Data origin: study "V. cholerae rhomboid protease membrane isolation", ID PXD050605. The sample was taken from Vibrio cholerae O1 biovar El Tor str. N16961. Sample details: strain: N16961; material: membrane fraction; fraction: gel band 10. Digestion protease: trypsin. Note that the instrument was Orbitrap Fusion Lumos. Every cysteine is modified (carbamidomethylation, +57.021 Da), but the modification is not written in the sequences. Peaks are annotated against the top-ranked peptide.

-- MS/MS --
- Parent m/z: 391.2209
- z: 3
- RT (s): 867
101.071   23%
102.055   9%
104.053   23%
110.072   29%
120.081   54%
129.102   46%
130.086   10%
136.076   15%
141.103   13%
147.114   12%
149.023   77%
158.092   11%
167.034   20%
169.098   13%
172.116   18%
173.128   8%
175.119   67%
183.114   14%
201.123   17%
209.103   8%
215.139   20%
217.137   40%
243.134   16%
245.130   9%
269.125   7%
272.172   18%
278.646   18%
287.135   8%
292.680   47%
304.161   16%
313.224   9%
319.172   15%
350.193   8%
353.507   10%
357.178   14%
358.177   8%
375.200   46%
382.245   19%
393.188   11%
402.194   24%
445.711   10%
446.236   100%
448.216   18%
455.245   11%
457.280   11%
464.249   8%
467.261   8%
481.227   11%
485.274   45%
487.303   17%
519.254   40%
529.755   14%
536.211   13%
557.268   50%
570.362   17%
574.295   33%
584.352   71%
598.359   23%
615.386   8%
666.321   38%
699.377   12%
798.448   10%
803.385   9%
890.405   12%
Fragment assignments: 175.119 is y1; 304.161 is y2; 375.200 is y3; 446.236 is y4; 574.295 is y5; 313.224 is b3; 485.274 is b5; 598.359 is b6; 158.092 is y1-NH3; 287.135 is y2-NH3; 358.177 is y3-NH3; 557.268 is y5-NH3; 278.646 is y5-H2O++; 467.261 is b5-H2O; 457.280 is a5; 570.362 is a6; 357.178 is internal IADG; 101.071 is imm. Q; 102.055 is imm. E
Top hit: KIADGLQAAER
Estimated confidence: 0.99
Modifications: none | Chemical formula: C49H86N16O17 | Calculated mass: 1170.6357 Da | Mass error: +4.4 ppm | Intensity explained: 36% | Backbone bonds with an ion: 7 of 10 | Protein match: ATP synthase subunit b (atpF, Q9KNH1) | Location: 39-49 | Organism: Vibrio cholerae | Observed mass: 1170.641 Da | Order not fixed by the main ion series: K1-A3, D4-G5
Apparently also in the isolation window: LPASHFAEGSR, 3+, precursor 391.20. Ions: 319.172 is y3; 448.216 is y4; 519.254 is y5; 666.321 is y6; 803.385 is y7